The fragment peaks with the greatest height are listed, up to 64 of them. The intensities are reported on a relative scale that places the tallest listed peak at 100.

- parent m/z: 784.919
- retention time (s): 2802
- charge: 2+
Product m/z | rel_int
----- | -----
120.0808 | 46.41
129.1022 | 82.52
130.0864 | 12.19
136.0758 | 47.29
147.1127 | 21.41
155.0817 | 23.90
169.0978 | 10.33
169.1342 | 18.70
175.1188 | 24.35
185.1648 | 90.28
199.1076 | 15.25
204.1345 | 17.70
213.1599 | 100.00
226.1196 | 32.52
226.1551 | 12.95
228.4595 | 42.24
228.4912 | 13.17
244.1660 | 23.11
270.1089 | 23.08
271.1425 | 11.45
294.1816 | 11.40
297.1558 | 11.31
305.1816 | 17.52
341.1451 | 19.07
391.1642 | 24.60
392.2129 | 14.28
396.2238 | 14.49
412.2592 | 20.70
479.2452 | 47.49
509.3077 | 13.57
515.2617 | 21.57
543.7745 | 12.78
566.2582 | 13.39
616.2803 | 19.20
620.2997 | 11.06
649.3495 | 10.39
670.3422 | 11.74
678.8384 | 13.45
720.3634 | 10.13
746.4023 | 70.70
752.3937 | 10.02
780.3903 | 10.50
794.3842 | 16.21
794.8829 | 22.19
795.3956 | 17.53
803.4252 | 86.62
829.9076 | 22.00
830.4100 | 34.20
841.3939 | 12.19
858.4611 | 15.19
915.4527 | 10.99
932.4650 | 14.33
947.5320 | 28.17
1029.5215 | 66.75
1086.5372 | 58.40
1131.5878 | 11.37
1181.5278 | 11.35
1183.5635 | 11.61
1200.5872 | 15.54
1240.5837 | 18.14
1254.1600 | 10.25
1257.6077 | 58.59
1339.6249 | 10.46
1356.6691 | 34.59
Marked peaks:
y1 147.1127
y2 204.1345
y3 305.1816
y4 392.2129
y5 479.2452
y7 649.3495
y8 746.4023
y9 803.4252
y10 932.4650
y11 1029.5215
y11++ 515.2617
y12 1086.5372
y12++ 543.7745
y13 1200.5872
y14 1257.6077
y15 1356.6691
y15++ 678.8384
b2 213.1599
y1-H2O 129.1022
y1-NH3 130.0864
y13-NH3 1183.5635
y14-NH3 1240.5837
y14-H2O++ 620.2997
a2 185.1648
internal-GP 155.0817
internal-GPEG 341.1451
Proposed peptide: LVVGNGPEGPGLSSTGK - 0.99
Elemental formula: C67H113N19O24; Explained intensity: 57%; Bonds covered: 14 of 16; Observed mass: 1567.823 Da; Order not shown by the fragments: L1-V2, G11-L12

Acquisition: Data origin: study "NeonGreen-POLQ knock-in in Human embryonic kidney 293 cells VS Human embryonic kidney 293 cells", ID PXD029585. Source species: Homo sapiens. The sample: strain: HEK-293T; material: nuclear extract; extract: mNeonGreen-Trap immunoprecipitation. enzyme=trypsin. Spectra were acquired by HCD fragmentation; the instrument was Orbitrap Exploris 480.